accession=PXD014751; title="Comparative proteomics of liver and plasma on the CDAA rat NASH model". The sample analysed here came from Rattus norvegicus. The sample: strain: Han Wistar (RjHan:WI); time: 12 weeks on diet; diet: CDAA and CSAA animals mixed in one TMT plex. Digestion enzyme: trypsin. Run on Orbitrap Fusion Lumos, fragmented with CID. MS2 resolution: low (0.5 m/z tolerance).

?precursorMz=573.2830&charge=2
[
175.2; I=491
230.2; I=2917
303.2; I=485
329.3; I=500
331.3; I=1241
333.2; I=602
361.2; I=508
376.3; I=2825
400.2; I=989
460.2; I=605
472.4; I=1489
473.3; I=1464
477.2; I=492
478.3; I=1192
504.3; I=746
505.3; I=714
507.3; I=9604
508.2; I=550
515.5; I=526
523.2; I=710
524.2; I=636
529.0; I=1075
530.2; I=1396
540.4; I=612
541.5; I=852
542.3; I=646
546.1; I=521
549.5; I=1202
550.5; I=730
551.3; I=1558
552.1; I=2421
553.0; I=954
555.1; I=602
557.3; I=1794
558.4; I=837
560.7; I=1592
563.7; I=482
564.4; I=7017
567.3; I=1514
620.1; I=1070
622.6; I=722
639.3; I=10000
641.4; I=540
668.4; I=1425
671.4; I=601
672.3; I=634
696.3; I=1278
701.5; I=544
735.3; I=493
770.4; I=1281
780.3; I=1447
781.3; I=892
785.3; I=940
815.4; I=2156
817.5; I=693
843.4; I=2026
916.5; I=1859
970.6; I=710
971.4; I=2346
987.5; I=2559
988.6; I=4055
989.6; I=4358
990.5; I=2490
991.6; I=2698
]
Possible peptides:
#1 [TMT6plex]-MYDGFQR (confidence 98%)
PTMs: a TMT 6/10/11-plex tag on the N-terminus
Error: -2.1 ppm
Share of listed intensity explained: 35%
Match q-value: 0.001
Protein match: Long-chain-fatty-acid--CoA ligase 1 (Acsl1, P18163)
Precursor neutral mass: 1144.551 Da
Order taken from the database: Y2-D3
What each peak is: {"y1": 175.2, "y2": 303.2, "a1": 333.2, "b1": 361.2, "y4": 507.3, "y4 M+1": 508.2, "parent-H2O 2+": 564.4, "b3": 639.3, "b4": 696.3, "y6": 785.3, "b5": 843.4, "b6": 971.4}